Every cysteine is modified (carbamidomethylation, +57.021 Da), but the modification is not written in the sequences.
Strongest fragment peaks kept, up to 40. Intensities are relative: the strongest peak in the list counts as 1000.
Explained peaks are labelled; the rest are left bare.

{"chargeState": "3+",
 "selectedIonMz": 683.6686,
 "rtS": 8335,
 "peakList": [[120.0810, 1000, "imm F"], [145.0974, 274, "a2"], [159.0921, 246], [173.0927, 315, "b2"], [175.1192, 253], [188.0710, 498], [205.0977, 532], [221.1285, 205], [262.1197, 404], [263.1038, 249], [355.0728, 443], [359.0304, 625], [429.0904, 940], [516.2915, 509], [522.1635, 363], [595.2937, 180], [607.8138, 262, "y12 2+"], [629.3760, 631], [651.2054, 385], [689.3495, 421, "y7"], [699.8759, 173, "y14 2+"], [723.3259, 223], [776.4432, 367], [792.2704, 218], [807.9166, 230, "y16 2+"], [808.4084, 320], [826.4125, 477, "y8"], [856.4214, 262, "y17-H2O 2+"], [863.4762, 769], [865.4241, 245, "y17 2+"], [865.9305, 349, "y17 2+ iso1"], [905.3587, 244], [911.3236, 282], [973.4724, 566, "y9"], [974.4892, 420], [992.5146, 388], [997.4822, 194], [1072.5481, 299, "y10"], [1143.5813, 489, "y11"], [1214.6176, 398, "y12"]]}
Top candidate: ATFDTDALAAVFHGGEDALK
P(correct): 0.99
Modifications: none; Formula: C91H137N23O31; Intensity explained: 37%; Bond coverage: 10 of 19; Source protein: Probable acyl-coenzyme A oxidase acox-1.5 (acox-1.5, P34355); Protein positions: 22-41; Species: Caenorhabditis elegans; Order taken from the database: A1-T2, T5-D6, A7-L8, G14-K20

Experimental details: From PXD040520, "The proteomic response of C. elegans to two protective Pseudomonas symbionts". Taxonomy: Caenorhabditis elegans. Recorded for this sample: material: whole body; genotype: wild type; treatment: Escherichia coli OP50 (control); time: 12 h post L4 (young adult); medium: peptone-free medium plates. The digest was prepared with trypsin. Fragmentation: HCD; instrument: Orbitrap Fusion Lumos.